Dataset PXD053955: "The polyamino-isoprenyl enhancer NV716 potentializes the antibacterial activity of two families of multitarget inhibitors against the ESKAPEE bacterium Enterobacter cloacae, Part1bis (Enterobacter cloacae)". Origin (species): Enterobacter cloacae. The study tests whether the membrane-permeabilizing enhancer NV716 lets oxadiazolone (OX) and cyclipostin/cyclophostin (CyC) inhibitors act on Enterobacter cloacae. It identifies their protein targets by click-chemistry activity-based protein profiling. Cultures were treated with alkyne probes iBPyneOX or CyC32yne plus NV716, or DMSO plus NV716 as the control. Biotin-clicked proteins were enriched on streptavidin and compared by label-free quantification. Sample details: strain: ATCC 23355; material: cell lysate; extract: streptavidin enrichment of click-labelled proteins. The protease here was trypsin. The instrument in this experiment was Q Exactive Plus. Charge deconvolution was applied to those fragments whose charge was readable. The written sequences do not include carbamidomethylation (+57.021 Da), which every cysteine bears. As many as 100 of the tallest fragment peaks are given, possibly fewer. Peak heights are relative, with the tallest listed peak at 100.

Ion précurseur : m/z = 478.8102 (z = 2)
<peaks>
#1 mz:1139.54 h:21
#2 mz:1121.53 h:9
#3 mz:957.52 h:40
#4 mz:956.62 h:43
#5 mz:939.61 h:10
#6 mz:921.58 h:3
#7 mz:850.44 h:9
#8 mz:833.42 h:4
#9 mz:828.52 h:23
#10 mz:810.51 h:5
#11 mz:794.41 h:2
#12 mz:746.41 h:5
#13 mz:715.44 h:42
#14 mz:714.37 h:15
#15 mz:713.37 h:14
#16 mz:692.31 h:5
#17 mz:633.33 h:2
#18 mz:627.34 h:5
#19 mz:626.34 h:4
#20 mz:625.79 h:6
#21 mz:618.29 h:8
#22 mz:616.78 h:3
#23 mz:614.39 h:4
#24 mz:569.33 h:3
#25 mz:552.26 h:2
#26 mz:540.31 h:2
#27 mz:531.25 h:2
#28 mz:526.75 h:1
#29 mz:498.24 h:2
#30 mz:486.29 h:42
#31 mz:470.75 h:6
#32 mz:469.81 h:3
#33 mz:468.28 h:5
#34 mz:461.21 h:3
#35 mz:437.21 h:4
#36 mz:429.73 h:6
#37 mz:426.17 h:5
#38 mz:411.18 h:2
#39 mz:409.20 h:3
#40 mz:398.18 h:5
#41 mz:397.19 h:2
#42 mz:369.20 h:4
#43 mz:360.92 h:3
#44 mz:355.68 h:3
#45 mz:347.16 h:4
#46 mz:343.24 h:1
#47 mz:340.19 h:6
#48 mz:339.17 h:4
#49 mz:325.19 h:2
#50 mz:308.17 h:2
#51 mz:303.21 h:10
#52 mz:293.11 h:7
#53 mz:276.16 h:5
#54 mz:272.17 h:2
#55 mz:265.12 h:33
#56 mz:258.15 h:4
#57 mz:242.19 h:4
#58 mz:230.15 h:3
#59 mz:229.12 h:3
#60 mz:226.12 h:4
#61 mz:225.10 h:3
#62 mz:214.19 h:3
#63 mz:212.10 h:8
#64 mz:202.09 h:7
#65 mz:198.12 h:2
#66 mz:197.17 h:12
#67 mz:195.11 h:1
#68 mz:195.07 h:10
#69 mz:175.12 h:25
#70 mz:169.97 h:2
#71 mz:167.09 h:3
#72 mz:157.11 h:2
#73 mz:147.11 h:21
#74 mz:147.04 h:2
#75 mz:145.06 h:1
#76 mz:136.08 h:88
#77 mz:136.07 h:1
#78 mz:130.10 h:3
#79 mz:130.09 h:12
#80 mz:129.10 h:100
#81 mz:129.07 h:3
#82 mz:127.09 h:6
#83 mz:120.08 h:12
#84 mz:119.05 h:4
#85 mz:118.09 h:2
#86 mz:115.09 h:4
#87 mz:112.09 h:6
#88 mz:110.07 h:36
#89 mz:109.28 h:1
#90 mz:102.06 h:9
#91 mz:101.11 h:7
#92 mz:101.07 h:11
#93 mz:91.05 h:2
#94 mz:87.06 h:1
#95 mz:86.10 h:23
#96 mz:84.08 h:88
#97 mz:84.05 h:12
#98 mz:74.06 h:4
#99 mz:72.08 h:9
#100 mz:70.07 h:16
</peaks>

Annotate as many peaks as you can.
70.07 [Imm-P], 74.06 [Imm-T], 84.05 [Imm-E-H2O], 84.08 [Imm-K-NH3], 86.10 [Imm-L/I], 101.11 [a1], 102.06 [Imm-E], 129.10 [y1-H2O], 130.09 [y1-NH3], 147.11 [y1], 214.19 [a2], 242.19 [b2], 258.15 [y2-H2O], 276.16 [y2], 340.19 [internal-PLE], 343.24 [b3], 468.28 [y4-H2O], 469.81 [precursor-H2O++], 486.29 [y4], 614.39 [y5], 715.44 [y6], 810.51 [b7], 828.52 [y7], 956.62 [precursor]

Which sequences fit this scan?
KITKPLEK (firm)